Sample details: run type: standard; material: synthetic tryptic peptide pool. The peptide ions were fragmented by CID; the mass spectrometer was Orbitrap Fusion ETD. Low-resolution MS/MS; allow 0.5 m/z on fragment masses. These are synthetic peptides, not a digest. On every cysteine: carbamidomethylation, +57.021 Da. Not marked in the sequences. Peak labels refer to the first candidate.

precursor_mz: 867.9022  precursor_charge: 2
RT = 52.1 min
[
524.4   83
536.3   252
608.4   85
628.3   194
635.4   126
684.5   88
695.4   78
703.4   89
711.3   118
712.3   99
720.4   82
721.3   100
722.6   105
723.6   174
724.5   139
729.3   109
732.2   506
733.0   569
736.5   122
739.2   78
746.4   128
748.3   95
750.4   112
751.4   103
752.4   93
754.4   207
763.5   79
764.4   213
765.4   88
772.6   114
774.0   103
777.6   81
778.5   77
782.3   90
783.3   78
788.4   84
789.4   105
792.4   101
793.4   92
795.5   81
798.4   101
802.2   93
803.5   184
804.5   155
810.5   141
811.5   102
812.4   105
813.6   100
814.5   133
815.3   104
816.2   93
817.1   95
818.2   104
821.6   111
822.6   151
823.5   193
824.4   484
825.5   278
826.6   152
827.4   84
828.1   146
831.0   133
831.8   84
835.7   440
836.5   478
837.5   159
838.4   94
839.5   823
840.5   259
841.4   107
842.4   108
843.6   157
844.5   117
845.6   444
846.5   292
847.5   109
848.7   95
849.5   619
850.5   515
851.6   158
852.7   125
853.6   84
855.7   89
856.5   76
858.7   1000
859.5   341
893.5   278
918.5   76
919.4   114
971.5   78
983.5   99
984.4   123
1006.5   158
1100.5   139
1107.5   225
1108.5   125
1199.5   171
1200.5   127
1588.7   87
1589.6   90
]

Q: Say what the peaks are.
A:
- 536.3: y4
- 635.4: y5 +V
- 764.4: y6 +E
- 893.5: y7 +E
- 1006.5: y8 +L
- 1107.5: y9 +T
- 732.2: y12^2 +LNE
- 812.4: y13^2 +C
- 628.3: b5
- 729.3: b6 +T
- 842.4: b7 +L
- 971.5: b8 +E
- 1100.5: b9 +E
- 1199.5: b10 +V
- 1588.7: b13 +EM(ox)L
- 746.4: y6-H2O
- 711.3: b6-H2O
- 824.4: b7-H2O
- 858.7: precursor-H2O^2
- 765.4: y6 iso1
- 825.5: b7-H2O iso1
- 1108.5: y9 iso1
- 1200.5: b10 iso1
- 1589.6: b13 iso1

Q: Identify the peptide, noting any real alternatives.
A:
- (pyro)-QCLNETLEEVEM(ox)LK: 99%

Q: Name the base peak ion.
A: The ion precursor-H2O^2 gives the peak at m/z 858.7; it corresponds to the whole peptide after loss of water.

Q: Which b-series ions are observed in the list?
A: b5, b6, b7, b8, b9, b10 and b13.

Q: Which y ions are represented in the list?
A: y4, y5, y6, y7, y8, y9, y12 and y13.

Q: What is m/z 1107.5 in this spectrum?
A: Ion: y9. m/z: 1107.5. Corresponds to the last 9 residues (TLEEVEMLK), charge 1+.